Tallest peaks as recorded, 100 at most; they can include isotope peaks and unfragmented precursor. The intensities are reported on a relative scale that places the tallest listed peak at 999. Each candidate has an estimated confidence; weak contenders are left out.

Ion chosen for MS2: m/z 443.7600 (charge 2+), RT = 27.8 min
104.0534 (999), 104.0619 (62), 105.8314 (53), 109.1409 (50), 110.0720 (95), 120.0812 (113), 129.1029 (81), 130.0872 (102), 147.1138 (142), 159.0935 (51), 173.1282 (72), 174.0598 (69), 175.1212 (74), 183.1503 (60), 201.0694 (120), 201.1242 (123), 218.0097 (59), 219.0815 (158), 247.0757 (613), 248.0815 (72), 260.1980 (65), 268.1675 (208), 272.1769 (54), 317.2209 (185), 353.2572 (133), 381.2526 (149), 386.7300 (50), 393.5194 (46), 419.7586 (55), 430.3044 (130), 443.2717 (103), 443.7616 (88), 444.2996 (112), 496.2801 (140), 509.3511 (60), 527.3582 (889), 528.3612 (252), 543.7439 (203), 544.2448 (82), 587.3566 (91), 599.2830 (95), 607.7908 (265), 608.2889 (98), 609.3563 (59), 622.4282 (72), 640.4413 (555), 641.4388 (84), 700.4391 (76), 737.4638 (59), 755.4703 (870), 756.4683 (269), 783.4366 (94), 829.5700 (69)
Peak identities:
y1	147.1138
y2	260.1980
y3	317.2209
y4	430.3044
y5	527.3582
y6	640.4413
y7	755.4703
b2	247.0757
y1-H2O	129.1029
y1-NH3	130.0872
y7-H2O	737.4638
a2	219.0815
precursor^2+	443.7616
internal PLG	268.1675
internal LPLG	381.2526
immonium M	104.0534
b2 iso1	248.0815
y5 iso1	528.3612
y6 iso1	641.4388
y7 iso1	756.4683
Peptide: MDLPLGIK (near certain)
Mods: none
Chemical formula: C40H71N9O11S
Theoretical neutral mass: 885.4994 Da
Backbone bonds with an ion: 7 of 7
Order not fixed by the main ion series: none

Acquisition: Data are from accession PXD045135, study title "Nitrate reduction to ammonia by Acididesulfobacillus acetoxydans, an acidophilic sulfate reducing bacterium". The sample was obtained from Acididesulfobacillus acetoxydans. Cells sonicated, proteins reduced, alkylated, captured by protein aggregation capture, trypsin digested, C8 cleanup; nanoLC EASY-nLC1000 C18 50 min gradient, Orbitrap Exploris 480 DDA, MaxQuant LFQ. Sample conditions: strain: DSM 29876; material: cells; medium: anoxic basal medium with glycerol and yeast extract; time: mid-exponential phase; treatment: nitrate as electron acceptor (20 mM nitrate). For digestion, trypsin was used. Run on Orbitrap Exploris 480, fragmented with HCD.